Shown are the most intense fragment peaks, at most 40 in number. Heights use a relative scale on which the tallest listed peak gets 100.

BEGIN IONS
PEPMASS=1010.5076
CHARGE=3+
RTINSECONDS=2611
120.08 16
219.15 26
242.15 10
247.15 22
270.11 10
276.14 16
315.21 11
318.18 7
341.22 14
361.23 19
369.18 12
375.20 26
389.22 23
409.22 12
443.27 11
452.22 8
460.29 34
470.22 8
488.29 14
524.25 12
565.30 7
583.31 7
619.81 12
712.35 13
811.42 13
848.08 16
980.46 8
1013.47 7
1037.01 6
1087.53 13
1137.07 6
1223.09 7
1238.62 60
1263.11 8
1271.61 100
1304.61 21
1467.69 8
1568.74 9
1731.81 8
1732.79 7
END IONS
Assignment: VFAGLPGDVTIEVYTGGDPKNLFDDYAR
Confidence: high, 99%
Modifications: none; Calculated mass: 3028.4818 Da; Precursor error: +6.3 ppm; Cleavages seen: 16 of 27; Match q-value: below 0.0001; Source protein: AhpF family protein/thioredoxin reductase (DVU_0283, Q72FD1); Location: 124-151; Protein's organism: Nitratidesulfovibrio vulgaris; Observed mass: 3028.501 Da; Residues the ladder does not order: V1-F2, G7-D8, E12-V13, G16-D18, P19-K20, N21-D24, Y26-R28
What each peak is: 120.08: imm. F, 219.15: a2, 242.15: internal-AGL, 247.15: b2, 270.11: internal-PGD, 276.14: internal-FAG, 318.18: b3, 369.18: internal-PGDV, 375.20: b4, 389.22: internal-FAGL, 409.22: y3, 460.29: a5, 488.29: b5, 524.25: y4, 583.31: internal-PGDVTI, 619.81: y10++, 980.46: y17++, 1013.47: y8, 1037.01: y18++, 1087.53: y19++, 1137.07: y20++, 1223.09: y22++, 1238.62: y10, 1263.11: y23-NH3++, 1271.61: y23++, 1467.69: y13, 1568.74: y14, 1731.81: y15

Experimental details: The study covers Nitratidesulfovibrio vulgaris str. Hildenborough and Methanococcus maripaludis S2. The study examines how membrane proteins change when the methanogenic archaeon Methanococcus maripaludis grows in syntrophic coculture with the bacterium Desulfovibrio vulgaris. Monocultures of each partner and cocultures were grown anaerobically in CCMA medium to stationary phase, in 5 biological replicates each, and analysed by label-free proteomics. Sample conditions: material: whole cells; medium: CCMA medium, anaerobic, 37 °C; time: stationary phase. Digestion protease: trypsin. Setup: Orbitrap Exploris 480, HCD.